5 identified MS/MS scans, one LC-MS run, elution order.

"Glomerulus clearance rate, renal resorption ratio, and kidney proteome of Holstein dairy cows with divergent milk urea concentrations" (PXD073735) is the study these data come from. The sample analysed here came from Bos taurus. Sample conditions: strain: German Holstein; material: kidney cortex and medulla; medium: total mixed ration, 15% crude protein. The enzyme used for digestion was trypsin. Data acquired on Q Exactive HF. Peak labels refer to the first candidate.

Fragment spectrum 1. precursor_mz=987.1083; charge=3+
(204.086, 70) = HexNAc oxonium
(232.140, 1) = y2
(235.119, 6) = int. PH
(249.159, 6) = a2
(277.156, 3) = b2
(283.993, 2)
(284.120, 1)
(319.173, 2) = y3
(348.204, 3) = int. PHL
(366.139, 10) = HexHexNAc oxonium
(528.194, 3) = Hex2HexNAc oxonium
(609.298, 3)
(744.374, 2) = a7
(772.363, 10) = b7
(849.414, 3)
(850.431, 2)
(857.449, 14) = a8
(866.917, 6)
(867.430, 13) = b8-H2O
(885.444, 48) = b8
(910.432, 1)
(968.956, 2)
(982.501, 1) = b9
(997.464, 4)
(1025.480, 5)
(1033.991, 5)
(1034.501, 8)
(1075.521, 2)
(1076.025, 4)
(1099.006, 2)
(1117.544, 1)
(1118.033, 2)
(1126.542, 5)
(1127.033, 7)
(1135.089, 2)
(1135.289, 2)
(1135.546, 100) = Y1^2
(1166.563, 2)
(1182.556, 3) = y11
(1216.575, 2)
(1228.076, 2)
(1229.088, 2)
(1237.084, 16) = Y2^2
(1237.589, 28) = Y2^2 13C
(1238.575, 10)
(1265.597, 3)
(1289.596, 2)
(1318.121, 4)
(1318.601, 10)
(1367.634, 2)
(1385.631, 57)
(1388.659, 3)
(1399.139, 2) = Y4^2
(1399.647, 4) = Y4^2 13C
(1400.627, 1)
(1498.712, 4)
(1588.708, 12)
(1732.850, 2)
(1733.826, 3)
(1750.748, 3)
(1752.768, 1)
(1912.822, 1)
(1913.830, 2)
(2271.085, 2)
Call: YLSSSPHLPPSSYFN[Glycan:HexNAc2Hex3]ASGR - 90%
Formula: C127H191N27O54 | Theoretical neutral mass: 2958.3030 Da | Precursor error: +0.0 ppm

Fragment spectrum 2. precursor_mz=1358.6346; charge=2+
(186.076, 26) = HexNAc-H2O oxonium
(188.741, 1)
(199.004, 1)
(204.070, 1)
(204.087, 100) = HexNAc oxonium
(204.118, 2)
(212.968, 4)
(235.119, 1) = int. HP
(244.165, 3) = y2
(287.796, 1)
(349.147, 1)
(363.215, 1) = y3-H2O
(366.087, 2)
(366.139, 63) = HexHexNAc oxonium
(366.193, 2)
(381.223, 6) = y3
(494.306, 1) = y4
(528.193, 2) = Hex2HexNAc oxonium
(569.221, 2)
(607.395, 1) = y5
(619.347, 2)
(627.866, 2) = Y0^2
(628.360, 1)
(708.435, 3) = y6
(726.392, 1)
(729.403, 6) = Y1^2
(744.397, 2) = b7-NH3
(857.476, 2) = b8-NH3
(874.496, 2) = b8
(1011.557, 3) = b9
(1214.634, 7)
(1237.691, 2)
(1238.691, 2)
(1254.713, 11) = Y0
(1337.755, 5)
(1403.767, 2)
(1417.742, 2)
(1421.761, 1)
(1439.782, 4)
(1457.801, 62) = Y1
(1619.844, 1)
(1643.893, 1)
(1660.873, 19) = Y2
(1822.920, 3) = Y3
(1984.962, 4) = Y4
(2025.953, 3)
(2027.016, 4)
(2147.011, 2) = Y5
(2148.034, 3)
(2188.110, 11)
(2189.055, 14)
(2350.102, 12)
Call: ATFN[Glycan:HexNAc4Hex4]ITLIHPK isolated at M+1 - 90%
Formula: C115H187N19O55 | Theoretical neutral mass: 2714.2420 Da

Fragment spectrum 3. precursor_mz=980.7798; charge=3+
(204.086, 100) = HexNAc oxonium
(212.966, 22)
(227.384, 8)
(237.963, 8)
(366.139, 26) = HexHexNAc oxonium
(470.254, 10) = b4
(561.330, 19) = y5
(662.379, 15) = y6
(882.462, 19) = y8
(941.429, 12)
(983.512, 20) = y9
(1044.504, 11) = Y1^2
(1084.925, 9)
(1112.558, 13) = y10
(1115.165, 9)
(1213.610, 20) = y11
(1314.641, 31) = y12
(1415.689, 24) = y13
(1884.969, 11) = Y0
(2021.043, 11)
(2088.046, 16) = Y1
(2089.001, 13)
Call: LEN[Glycan:HexNAc2Hex4]LTTTETGYTATLTR isolated at M+1 - 90%
Formula: C120H199N23O61 | Theoretical neutral mass: 2938.3177 Da

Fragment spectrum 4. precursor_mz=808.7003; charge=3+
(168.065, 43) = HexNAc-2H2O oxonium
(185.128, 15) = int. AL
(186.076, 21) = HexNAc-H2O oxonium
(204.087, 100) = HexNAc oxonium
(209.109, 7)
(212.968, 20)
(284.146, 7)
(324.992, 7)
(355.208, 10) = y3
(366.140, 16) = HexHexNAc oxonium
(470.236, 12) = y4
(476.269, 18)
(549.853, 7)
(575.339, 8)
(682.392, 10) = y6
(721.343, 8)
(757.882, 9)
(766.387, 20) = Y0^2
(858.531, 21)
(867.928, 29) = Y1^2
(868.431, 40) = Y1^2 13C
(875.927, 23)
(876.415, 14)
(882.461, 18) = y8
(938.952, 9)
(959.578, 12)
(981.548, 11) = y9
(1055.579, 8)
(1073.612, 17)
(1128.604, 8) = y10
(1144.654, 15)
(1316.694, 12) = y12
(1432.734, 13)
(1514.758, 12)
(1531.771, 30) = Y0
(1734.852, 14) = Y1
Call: TN[Glycan:HexNAc2Hex3]STFVEALVDHAK - 90%
Formula: C101H162N20O48 | Theoretical neutral mass: 2423.0850 Da | Precursor error: -2.5 ppm

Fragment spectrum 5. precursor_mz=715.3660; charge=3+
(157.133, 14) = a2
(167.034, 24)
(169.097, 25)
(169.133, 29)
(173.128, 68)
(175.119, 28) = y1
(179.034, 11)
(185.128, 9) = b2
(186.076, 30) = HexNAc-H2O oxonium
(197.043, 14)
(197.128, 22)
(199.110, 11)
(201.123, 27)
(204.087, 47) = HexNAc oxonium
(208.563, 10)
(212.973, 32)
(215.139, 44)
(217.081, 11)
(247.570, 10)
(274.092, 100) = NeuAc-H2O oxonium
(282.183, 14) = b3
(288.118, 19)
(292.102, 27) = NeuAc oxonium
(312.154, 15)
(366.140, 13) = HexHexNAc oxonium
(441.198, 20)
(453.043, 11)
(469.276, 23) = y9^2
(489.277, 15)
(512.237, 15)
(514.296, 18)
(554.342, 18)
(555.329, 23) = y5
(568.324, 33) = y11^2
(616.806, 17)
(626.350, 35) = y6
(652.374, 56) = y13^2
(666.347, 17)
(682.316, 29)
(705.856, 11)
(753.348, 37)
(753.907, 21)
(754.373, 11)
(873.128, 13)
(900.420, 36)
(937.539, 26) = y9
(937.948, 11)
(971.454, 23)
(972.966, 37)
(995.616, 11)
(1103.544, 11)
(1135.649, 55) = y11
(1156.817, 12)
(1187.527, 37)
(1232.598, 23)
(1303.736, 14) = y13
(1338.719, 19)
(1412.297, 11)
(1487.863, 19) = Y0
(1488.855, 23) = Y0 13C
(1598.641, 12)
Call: ALPAPTPTLAPVPSR and O-linked sugar of composition HexNAc1Hex1NeuAc1 (+656.228 Da), position not fixed by the fragments - 90%